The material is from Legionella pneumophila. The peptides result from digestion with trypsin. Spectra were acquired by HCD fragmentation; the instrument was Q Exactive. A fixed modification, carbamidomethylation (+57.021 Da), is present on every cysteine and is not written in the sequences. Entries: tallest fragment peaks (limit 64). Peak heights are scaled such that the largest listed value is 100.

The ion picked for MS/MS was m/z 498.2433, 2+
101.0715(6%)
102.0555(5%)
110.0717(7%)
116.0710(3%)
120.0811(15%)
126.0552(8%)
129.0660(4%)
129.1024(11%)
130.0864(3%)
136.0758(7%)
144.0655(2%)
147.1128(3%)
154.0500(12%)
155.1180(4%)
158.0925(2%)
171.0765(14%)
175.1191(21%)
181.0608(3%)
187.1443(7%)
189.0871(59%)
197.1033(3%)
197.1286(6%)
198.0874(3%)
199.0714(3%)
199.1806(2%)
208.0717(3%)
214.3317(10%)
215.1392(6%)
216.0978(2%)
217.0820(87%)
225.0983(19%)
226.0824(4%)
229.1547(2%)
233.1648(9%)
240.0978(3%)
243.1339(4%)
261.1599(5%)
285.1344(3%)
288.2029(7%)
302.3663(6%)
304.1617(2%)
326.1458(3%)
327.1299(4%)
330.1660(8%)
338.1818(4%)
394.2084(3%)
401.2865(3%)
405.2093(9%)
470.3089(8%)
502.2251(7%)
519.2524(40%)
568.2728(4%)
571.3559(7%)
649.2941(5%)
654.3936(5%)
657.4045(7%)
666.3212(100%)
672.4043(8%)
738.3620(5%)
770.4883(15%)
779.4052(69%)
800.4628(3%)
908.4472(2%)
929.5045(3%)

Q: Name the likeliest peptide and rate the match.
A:
  SQ[Deamidated]IFNTER, probability 0.99

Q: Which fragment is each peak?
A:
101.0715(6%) none
102.0555(5%) imm(E)
110.0717(7%) none
116.0710(3%) none
120.0811(15%) imm(F)
126.0552(8%) none
129.0660(4%) none
129.1024(11%) none
130.0864(3%) none
136.0758(7%) none
144.0655(2%) none
147.1128(3%) none
154.0500(12%) none
155.1180(4%) none
158.0925(2%) y_1-NH3+
171.0765(14%) none
175.1191(21%) y_1+
181.0608(3%) none
187.1443(7%) none
189.0871(59%) a_2+
197.1033(3%) none
197.1286(6%) none
198.0874(3%) int NT-H2O
199.0714(3%) b_2-H2O+
199.1806(2%) none
208.0717(3%) none
214.3317(10%) none
215.1392(6%) int Q[Deamidated]I-CO
216.0978(2%) int NT
217.0820(87%) b_2+
225.0983(19%) none
226.0824(4%) none
229.1547(2%) none
233.1648(9%) int IF-CO
240.0978(3%) none
243.1339(4%) int Q[Deamidated]I
261.1599(5%) int IF
285.1344(3%) none
288.2029(7%) none
302.3663(6%) none
304.1617(2%) y_2+
326.1458(3%) none
327.1299(4%) none
330.1660(8%) b_3+
338.1818(4%) none
394.2084(3%) none
401.2865(3%) none
405.2093(9%) y_3+
470.3089(8%) none
502.2251(7%) y_4-NH3+
519.2524(40%) y_4+
568.2728(4%) none
571.3559(7%) none
649.2941(5%) y_5-NH3+
654.3936(5%) none
657.4045(7%) none
666.3212(100%) y_5+
672.4043(8%) none
738.3620(5%) none
770.4883(15%) none
779.4052(69%) y_6+
800.4628(3%) none
908.4472(2%) y_7+
929.5045(3%) none

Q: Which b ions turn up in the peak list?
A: b2 and b3.

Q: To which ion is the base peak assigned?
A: Ion y_5+ is the peak at m/z 666.3212: the last 5 residues (FNTER), charge 1+.

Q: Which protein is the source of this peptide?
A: Succinate dehydrogenase flavoprotein subunit (sdhA, A0A128SQG8), residues 504 to 511.

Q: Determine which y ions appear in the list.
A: y1, y2, y3, y4, y5, y6 and y7.